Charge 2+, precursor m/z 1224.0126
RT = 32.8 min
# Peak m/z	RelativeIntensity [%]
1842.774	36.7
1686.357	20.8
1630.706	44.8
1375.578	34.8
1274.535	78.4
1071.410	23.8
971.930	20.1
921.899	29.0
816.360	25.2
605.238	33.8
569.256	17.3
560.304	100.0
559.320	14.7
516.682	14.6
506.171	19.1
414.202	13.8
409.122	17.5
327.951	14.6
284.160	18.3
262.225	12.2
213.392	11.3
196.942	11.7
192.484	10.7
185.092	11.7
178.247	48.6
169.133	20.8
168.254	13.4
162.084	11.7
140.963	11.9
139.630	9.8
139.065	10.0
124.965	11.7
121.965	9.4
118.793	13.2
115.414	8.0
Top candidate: C(+119.00)VSPVPDPSATPEDEEDPQSTK 40%; alternatively something else 60%
Matched peaks: 185.092 (internal SP) | 284.160 (internal VSP) | 409.122 (b3) | 506.171 (b4) | 560.304 (y5) | 569.256 (internal PDPSAT) | 605.238 (b5) | 921.899 (y17++) | 1274.535 (y11) | 1375.578 (y12) | 1630.706 (y15) | 1842.774 (y17)

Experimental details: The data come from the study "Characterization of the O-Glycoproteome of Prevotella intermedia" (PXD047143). Taxon: Prevotella intermedia ATCC 25611 = DSM 20706. Protease: trypsin. For these measurements the instrument was Orbitrap Fusion Lumos.